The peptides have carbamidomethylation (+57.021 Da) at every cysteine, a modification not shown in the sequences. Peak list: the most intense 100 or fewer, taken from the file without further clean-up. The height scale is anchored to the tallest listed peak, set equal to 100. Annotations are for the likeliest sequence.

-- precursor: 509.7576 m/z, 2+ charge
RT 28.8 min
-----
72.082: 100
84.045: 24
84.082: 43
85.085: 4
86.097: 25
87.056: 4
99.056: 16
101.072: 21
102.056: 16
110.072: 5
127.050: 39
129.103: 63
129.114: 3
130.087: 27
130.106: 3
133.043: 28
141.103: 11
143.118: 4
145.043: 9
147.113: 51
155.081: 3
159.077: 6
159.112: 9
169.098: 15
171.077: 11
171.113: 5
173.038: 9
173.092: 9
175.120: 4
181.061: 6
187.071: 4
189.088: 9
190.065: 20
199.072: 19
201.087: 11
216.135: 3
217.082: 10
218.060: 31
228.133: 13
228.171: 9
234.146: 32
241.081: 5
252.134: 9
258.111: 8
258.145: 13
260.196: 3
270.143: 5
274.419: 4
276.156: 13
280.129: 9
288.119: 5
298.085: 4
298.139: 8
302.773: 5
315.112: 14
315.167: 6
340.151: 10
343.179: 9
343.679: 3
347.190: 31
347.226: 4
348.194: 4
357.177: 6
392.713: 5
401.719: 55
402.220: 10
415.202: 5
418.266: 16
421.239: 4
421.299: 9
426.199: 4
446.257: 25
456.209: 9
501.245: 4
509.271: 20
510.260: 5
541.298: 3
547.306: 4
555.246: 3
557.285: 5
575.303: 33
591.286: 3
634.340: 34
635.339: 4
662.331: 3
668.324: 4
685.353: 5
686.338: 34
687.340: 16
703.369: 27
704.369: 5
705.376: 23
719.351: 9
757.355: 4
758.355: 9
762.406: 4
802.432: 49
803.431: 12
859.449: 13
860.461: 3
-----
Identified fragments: 147.113 y1, 276.156 y2, 347.190 y3, 446.257 y4, 575.303 y5, 703.369 y6, 802.432 y7, 401.719 y7^2, 217.082 b2, 129.103 y1-18, 130.087 y1-17, 258.145 y2-18, 685.353 y6-18, 686.338 y6-17, 343.179 y6-18^2, 392.713 y7-18^2, 199.072 b2-18, 298.139 b3-18, 426.199 b4-18, 555.246 b5-18, 102.056 a1, 189.088 a2, 501.245 precursor-17^2, 143.118 internal-VA-28, 171.113 internal-VA, 173.092 internal-AE-28, 201.087 internal-AE, 228.133 internal-VQ, 258.111 internal-QE, 315.167 internal-SVQ, 357.177 internal-VQE, 72.082 imm(V), 84.045 imm(E-18), 84.082 imm(K-17), 101.072 imm(Q), 85.085 imm(K-17) 13C, 130.106 y1-18 13C, 343.679 y6-18^2 13C, 348.194 y3 13C, 402.220 y7^2 13C, 687.340 y6-17 13C, 704.369 y6 13C, 803.431 y7 13C
Top candidate: ESVQEVAEK
Chance of being right: 99%
Modifications: none; Formula: C42H71N11O18; Share of listed intensity explained: 59%; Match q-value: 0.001; Source protein: Microtubule-associated protein futsch (futsch, Q9W596); Residues: 1368-1376; Species: Drosophila melanogaster; Precursor neutral mass: 1017.501 Da
Probable second peptide in the scan: CGPASEALSK, charge 2, m/z 510.24; its peaks: 218.060 b2, 234.146 y2, 315.112 b3, 347.226 y3, 418.266 y4, 547.306 y5, 634.340 y6, 705.376 y7, 859.449 y9

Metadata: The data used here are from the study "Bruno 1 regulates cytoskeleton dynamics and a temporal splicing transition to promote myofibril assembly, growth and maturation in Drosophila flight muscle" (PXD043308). Organism of origin: Drosophila melanogaster. Sample details: material: flight muscle. The sample was digested using trypsin. Spectra were recorded on Q Exactive HF using HCD fragmentation.